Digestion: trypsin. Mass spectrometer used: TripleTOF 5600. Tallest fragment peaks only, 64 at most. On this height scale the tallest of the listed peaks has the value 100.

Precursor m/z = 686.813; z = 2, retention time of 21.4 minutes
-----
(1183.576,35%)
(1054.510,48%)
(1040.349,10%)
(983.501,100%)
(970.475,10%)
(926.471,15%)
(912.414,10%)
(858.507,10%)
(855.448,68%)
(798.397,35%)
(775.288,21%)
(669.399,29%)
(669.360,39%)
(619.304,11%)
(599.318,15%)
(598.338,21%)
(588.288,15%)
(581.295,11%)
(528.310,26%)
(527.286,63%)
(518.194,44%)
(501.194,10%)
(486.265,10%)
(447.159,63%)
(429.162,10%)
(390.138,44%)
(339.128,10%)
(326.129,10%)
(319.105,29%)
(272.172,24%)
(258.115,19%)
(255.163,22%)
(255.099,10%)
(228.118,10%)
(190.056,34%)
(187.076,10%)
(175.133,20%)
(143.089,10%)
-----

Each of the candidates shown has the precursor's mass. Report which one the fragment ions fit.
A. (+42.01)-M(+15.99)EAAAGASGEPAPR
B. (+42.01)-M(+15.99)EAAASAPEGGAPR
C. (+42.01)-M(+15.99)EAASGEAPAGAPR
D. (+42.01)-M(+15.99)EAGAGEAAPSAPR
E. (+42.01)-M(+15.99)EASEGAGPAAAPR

(+42.01)-M(+15.99)EAGAGEAAPSAPR, option D. Matched fragment ions of the b and y series: 7 for A, 7 for B, 7 for C, 16 for D and 7 for E.

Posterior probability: 0.99
Fragment ions:
m/z 187.076: internal GE
m/z 190.056: b1
m/z 255.099: b2-CH4SO
m/z 258.115: internal EAG
m/z 272.172: y2
m/z 319.105: b2
m/z 390.138: b3
m/z 429.162: b4-H2O
m/z 447.159: b4
m/z 518.194: b5
m/z 527.286: y5
m/z 581.295: y6-NH3
m/z 598.338: y6
m/z 669.360: y7
m/z 775.288: b8
m/z 798.397: y8
m/z 855.448: y9
m/z 926.471: y10
m/z 983.501: y11
m/z 1054.510: y12
m/z 1183.576: y13